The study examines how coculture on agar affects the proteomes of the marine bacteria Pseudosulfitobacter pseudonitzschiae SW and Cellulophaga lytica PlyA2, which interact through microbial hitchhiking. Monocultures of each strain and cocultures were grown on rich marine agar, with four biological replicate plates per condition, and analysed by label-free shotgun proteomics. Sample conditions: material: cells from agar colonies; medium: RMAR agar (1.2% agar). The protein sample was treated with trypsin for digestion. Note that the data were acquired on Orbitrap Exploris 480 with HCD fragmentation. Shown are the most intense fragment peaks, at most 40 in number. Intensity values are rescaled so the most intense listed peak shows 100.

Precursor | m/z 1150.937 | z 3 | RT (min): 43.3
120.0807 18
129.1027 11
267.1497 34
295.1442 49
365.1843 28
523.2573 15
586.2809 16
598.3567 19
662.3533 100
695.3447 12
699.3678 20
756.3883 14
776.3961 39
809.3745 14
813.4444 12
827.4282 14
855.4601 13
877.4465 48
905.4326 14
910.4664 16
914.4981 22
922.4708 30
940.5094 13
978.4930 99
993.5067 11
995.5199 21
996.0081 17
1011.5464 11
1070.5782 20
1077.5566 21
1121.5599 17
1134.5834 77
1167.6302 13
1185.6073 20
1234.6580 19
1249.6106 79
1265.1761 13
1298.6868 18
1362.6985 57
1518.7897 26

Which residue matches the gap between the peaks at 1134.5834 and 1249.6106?
Gap: 115.0272 | Match: aspartate (D) | Residue mass: 115.0269

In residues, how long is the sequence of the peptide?
32 amino acid residues.

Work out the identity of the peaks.
m/z 365.1843: y3 +M[Oxidation]AK
m/z 662.3533: y6 +PSL
m/z 776.3961: y7 +N
m/z 877.4465: y8 +T
m/z 978.4930: y9 +T
m/z 1077.5566: y10 +V
m/z 1134.5834: y11 +G
m/z 1249.6106: y12 +D
m/z 1362.6985: y13 +L
m/z 1518.7897: y15 +GV
m/z 1265.1761: y24^2+
m/z 295.1442: b2 +FF
m/z 523.2573: b4 +ID
m/z 695.3447: b6 +TA
m/z 809.3745: b7 +N
m/z 922.4708: b8 +L
m/z 993.5067: b9 +A
m/z 1121.5599: b10 +Q
m/z 1234.6580: b11 +I
m/z 910.4664: b16^2+
m/z 995.5199: b18^2+ +LG
m/z 129.1027: y1-H2O
m/z 598.3567: y6-CH4SO
m/z 813.4444: y8-CH4SO
m/z 914.4981: y9-CH4SO
m/z 1185.6073: y12-CH4SO
m/z 905.4326: b8-NH3
m/z 267.1497: a2
m/z 120.0807: imm. F

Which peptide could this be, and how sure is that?
FFIDTANLAQIKEAQELGVLDGVTTNPSLM[Oxidation]AK
Reliability: 0.99
Other possibilities: -

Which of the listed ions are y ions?
y3, y6, y7, y8, y9, y10, y11, y12, y13, y15 and y24.

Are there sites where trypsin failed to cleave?
The count is 1, after K12.

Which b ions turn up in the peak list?
b2, b4, b6, b7, b8, b9, b10, b11, b16 and b18.